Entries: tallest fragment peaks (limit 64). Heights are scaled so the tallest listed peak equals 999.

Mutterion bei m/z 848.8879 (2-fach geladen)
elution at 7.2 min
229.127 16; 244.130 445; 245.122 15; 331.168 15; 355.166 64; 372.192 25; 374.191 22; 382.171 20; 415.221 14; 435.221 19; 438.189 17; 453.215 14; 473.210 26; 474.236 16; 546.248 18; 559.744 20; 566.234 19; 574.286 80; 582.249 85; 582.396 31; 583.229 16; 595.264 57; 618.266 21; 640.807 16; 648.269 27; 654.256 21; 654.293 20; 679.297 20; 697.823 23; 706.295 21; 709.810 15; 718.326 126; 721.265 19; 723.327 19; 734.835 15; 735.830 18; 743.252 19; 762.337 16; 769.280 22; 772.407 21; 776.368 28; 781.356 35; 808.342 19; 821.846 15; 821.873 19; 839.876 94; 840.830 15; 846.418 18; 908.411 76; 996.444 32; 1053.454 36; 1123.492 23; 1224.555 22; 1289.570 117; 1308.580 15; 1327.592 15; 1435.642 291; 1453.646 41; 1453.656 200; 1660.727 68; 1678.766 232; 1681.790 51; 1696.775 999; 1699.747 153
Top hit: EVSHEPTQSGATTQPQ (confidence 0.99)
Monoisotopic mass: 1695.7700 Da
Mass error: -5.2 ppm
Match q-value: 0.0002
Observed mass: 1695.761 Da
Peptide ends: one end was not made by the enzyme
Order not shown by the fragments: E1-V2, S3-H4, T7-Q8, S9-A11, P15-Q16
Ions assigned: 244.130 y2, 372.192 y3, 574.286 y5, 734.835 y14²⁺, 453.215 b4, 582.249 b5, 679.297 b6, 908.411 b8, 1123.492 b11, 1224.555 b12, 1453.656 b14, 355.166 y3-NH3, 762.337 b7-H2O, 1308.580 b13-NH3, 654.293 b13-H2O²⁺, 1435.642 b14-H2O, 718.326 b14-H2O²⁺, 839.876 precursor-H2O²⁺, 1696.775 precursor

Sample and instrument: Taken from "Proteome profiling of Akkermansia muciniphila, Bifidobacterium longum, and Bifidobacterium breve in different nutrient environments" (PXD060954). In terms of species, the sample is from Akkermansia muciniphila ATCC BAA-835. The enzyme used for digestion was trypsin. Run on timsTOF Pro.